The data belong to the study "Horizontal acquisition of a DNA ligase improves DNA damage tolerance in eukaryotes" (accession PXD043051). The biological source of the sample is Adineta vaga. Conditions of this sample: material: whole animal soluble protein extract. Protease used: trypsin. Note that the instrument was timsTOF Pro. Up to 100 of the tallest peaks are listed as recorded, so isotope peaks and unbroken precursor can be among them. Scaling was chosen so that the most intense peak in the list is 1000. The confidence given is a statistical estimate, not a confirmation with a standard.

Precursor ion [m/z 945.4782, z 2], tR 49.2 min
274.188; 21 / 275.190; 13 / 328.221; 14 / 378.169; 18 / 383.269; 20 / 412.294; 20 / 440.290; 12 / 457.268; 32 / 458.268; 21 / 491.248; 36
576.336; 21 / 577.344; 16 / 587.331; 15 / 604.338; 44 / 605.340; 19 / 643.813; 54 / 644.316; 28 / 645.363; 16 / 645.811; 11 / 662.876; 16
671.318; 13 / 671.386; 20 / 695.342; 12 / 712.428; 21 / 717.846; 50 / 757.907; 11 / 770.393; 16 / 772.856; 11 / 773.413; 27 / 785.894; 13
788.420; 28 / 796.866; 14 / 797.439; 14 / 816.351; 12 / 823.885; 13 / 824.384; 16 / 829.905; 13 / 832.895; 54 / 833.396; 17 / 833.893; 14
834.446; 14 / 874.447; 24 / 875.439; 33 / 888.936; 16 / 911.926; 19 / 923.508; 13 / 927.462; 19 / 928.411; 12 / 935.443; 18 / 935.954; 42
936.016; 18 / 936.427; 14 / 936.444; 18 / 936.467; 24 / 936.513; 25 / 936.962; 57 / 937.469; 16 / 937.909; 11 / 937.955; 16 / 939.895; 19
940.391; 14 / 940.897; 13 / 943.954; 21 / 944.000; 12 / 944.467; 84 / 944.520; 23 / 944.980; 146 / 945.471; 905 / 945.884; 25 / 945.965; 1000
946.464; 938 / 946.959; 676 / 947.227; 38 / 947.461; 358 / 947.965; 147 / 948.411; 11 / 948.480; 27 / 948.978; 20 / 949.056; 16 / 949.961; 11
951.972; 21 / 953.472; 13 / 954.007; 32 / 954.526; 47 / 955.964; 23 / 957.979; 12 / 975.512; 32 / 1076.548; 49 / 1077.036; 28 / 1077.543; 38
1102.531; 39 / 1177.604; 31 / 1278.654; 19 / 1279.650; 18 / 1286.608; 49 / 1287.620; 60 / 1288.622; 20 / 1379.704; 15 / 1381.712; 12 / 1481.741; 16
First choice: LITEFPSPMNDKNEVR, 99%
Monoisotopic mass: 1888.9353 Da
Precursor error: +3.5 ppm
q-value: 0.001
Neutral mass: 1888.942 Da
Fragment matches: 274.188 (y(2)), 328.221 (b(3)), 378.169 (int TEF), 457.268 (b(4)), 491.248 (int ITEF), 576.336 (a(5)), 577.344 (a(5) 13C), 604.338 (b(5)), 605.340 (b(5) 13C), 643.813 (y(11)^2+), 644.316 (y(11)^2+ 13C), 645.363 (y(5)), 770.393 (b(7)-H2O), 772.856 (y(13)-H2O^2+), 788.420 (b(7)), 823.885 (y(14)-NH3^2+), 824.384 (y(14)-NH3^2+ 13C), 874.447 (y(7)), 888.936 (y(15)^2+), 936.962 (precursor-NH3^2+), 937.469 (precursor-NH3^2+ 13C), 945.471 (precursor^2+), 945.965 (precursor^2+ 13C), 946.464 (precursor^2+ 13C2), 946.959 (precursor^2+ 13C3), 1102.531 (y(9)), 1286.608 (y(11)), 1287.620 (y(11) 13C), 1288.622 (y(11) 13C2)